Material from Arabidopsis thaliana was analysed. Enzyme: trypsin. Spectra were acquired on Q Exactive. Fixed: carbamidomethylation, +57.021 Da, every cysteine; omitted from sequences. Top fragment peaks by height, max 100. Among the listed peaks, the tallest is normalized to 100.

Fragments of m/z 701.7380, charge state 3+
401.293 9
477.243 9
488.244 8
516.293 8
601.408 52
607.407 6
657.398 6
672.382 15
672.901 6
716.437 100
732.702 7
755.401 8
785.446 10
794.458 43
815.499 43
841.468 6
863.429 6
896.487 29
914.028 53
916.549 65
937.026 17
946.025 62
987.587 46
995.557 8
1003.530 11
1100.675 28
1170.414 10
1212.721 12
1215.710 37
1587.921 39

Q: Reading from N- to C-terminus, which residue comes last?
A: Arginine, R.

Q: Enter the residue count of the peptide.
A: Its length is 19 residues.

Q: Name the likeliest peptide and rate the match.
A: LVVGM[Oxidation]PFKDLATVDSILLR
Match confidence: high, 99%

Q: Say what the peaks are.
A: y(3) 401.293 | b(5) 516.293 | y(5) 601.408 | y(6) 716.437 | y(14)-H2O++ 785.446 | y(14)++ 794.458 | y(7) 815.499 | y(16)++ 896.487 | y(17)-CH4SO++ 914.028 | y(8) 916.549 | y(17)-H2O++ 937.026 | y(17)++ 946.025 | y(9) 987.587 | y(18)++ 995.557 | b(9) 1003.530 | y(10) 1100.675 | y(11) 1215.710 | y(14) 1587.921

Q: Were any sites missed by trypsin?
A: 1 altogether: after K8.

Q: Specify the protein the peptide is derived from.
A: 4-hydroxy-3-methylbut-2-en-1-yl diphosphate synthase (ferredoxin), chloroplastic (ISPG, F4K0E8), residues 437 to 455 (shared; other genes: 2).